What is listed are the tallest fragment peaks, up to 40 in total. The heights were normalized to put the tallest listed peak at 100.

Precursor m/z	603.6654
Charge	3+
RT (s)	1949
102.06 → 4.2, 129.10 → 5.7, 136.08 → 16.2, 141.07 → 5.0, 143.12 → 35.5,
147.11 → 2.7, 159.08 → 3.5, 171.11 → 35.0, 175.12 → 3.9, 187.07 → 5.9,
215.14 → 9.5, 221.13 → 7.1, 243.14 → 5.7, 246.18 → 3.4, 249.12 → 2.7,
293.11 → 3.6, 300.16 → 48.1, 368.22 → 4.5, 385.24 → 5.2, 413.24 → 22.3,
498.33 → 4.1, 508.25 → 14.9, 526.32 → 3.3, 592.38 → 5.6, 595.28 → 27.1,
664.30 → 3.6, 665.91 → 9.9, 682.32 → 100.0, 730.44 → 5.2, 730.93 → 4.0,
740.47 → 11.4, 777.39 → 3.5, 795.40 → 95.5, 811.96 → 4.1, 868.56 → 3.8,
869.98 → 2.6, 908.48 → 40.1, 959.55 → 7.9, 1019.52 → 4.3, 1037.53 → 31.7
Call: ADYEFTTLKPNLGIVK
Estimated confidence: 0.90
Modifications: none; Precursor mass error: +1.3 ppm; Cleavages seen: 7 of 15; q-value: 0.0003; Protein match: GTPase Obg (obg, F0REG0); Species: Cellulophaga lytica; Stretches of unproven order: A1-D2, Y3-E4, T6-L8, P10-I14
Fragment matches: 136.08 is Imm-Y; 740.47 is y7; 665.91 is y12²⁺; 187.07 is b2; 129.10 is y1-H2O; 592.38 is y11²⁺; 102.06 is Imm-E; 811.96 is y14²⁺; 868.56 is y8; 159.08 is a2; 246.18 is y2; 147.11 is y1

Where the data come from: Species listed for the study: Cellulophaga lytica and Pseudosulfitobacter pseudonitzschiae. For digestion, trypsin was used. The measurements used Orbitrap Exploris 480 as the mass spectrometer and HCD for fragmentation.